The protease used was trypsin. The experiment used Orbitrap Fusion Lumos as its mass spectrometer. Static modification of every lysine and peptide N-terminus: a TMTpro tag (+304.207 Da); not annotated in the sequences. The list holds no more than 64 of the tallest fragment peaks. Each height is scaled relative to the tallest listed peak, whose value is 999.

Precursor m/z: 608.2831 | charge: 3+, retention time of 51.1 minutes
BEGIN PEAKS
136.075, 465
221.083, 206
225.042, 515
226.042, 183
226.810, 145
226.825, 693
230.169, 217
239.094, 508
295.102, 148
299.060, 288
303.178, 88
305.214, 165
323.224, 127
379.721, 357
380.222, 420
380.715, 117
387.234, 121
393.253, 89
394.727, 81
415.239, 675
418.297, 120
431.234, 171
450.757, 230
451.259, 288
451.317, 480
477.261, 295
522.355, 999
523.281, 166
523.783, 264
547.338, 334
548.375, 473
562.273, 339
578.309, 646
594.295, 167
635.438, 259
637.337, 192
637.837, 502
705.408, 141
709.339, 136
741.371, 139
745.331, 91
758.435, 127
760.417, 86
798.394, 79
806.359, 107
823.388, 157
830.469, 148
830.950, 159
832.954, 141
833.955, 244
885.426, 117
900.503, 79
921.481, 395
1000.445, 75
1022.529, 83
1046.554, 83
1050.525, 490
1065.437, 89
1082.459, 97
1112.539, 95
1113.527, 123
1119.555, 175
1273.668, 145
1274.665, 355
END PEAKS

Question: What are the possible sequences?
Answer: GDTYGSDNFMQQR (99%)

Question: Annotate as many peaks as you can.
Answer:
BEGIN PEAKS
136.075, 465 imm Y
221.083, 206 n/a
225.042, 515 n/a
226.042, 183 n/a
226.810, 145 n/a
226.825, 693 n/a
230.169, 217 n/a
239.094, 508 n/a
295.102, 148 n/a
299.060, 288 n/a
303.178, 88 y2+
305.214, 165 intact tag
323.224, 127 n/a
379.721, 357 n/a
380.222, 420 n/a
380.715, 117 n/a
387.234, 121 n/a
393.253, 89 n/a
394.727, 81 n/a
415.239, 675 n/a
418.297, 120 n/a
431.234, 171 y3+
450.757, 230 n/a
451.259, 288 n/a
451.317, 480 n/a
477.261, 295 b2+
522.355, 999 n/a
523.281, 166 n/a
523.783, 264 n/a
547.338, 334 n/a
548.375, 473 n/a
562.273, 339 y4+
578.309, 646 b3+
594.295, 167 n/a
635.438, 259 n/a
637.337, 192 n/a
637.837, 502 n/a
705.408, 141 n/a
709.339, 136 y5+
741.371, 139 b4+
745.331, 91 n/a
758.435, 127 n/a
760.417, 86 n/a
798.394, 79 b5+
806.359, 107 y6-NH3+
823.388, 157 y6+
830.469, 148 n/a
830.950, 159 n/a
832.954, 141 n/a
833.955, 244 n/a
885.426, 117 b6+
900.503, 79 n/a
921.481, 395 n/a
1000.445, 75 b7+
1022.529, 83 n/a
1046.554, 83 n/a
1050.525, 490 n/a
1065.437, 89 y9-NH3+
1082.459, 97 y9+
1112.539, 95 n/a
1113.527, 123 n/a
1119.555, 175 n/a
1273.668, 145 n/a
1274.665, 355 n/a
END PEAKS